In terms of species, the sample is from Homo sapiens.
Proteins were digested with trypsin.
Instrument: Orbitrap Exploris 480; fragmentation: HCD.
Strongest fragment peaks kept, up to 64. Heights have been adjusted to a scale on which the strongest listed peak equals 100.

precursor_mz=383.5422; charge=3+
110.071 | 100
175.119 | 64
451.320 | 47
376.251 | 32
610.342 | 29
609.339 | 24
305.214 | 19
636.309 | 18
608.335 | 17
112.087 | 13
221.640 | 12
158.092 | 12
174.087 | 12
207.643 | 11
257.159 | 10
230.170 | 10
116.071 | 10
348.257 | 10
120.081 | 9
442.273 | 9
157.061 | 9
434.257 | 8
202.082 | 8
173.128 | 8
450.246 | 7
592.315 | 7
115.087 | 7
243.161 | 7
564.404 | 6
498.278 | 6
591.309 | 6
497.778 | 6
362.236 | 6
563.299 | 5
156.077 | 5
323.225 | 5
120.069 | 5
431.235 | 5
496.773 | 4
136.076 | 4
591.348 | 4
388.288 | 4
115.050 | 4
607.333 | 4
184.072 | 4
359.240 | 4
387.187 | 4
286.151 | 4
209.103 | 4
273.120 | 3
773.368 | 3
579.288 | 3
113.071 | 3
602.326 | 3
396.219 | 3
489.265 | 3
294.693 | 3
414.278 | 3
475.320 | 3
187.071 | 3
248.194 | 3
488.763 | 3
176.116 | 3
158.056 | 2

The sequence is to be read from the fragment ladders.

At charge 3+, a precursor m/z of 383.5422 gives a neutral mass of 1147.605 Da.

We read the y series from the C-terminus, starting from water plus a proton (19.018):
y1 175.119: +156.101 = R
y3 450.246: +275.127 = a gap consistent with F + Q
y4 579.288: +129.042 = E
y5 636.309: +57.021 = G
y6 773.368: +137.059 = H
Difference between MH+ and the last y ion: 375.24 = A with the terminal +304.21

Reading, N- to C-terminus: (+304.21)-AHGE[gap 275.127]R (unresolved stretches are given as masses).

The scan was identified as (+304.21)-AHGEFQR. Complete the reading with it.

275.127: FQ, 275.127 by calculation
The whole peptide comes to 1147.606 Da, against 1147.605 measured.

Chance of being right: 0.98
Assigned peaks: 110.071 (imm(H)) | 112.087 (imm(R-NH3)) | 120.081 (imm(F)) | 158.092 (y1-NH3+) | 175.119 (y1+) | 187.071 (int. GE) | 257.159 (b2++) | 286.151 (y2-NH3+) | 305.214 (whole tag) | 348.257 (a1+) | 376.251 (b1+) | 387.187 (y6++) | 450.246 (y3+) | 579.288 (y4+) | 636.309 (y5+) | 773.368 (y6+)